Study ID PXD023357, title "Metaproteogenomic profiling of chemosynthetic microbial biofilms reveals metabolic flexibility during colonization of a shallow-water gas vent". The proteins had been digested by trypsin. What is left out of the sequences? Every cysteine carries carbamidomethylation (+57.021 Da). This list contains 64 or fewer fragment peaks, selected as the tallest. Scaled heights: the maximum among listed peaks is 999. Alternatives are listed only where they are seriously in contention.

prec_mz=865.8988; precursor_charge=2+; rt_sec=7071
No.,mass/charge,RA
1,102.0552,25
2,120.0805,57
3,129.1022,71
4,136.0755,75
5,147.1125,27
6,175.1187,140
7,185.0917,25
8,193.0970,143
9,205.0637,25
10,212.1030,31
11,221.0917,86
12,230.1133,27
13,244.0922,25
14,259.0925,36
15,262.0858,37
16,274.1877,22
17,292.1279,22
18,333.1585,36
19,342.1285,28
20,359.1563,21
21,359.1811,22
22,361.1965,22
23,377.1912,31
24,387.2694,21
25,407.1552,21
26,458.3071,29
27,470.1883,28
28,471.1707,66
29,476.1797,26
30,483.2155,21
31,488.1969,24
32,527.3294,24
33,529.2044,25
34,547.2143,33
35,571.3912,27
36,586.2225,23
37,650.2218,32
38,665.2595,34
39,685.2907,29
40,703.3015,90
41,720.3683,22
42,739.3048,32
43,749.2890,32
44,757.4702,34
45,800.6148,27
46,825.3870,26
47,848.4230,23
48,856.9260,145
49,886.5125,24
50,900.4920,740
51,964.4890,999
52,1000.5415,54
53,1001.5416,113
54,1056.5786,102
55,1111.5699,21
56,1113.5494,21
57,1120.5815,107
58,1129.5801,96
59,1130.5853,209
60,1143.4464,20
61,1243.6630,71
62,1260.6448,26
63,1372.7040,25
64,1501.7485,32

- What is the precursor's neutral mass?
  Computed: 1729.783 Da. Method: (m/z − 1.00728) × 2.

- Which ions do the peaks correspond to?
  175.1187  y1
274.1877  y2
387.2694  y3
720.3683  y6
964.4890  y8
1120.5815  y10
221.0917  b2
292.1279  b3
407.1552  b4
527.3294  y5-CH4SO
900.4920  y8-CH4SO
1056.5786  y10-CH4SO
1260.6448  y12-CH4SO
547.2143  b6-CH4SO
650.2218  b7-H2O
703.3015  b8-CH4SO
749.2890  b8-H2O
193.0970  a2
244.0922  internal-ADG
262.0858  internal-GM(+15.99)G
102.0552  immonium E
120.0805  immonium F
136.0755  immonium Y

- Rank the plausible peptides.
  GYADGM(+15.99)GVPFEM(+15.99)GIVR (secure)
Apparently also in the isolation window: QTEEIEDENALAVIR/2 at m/z 865.43, with b2 230.1133, b3 359.1563, y4 458.3071, b4 488.1969, y5 571.3912, y9 1000.5415, y10 1129.5801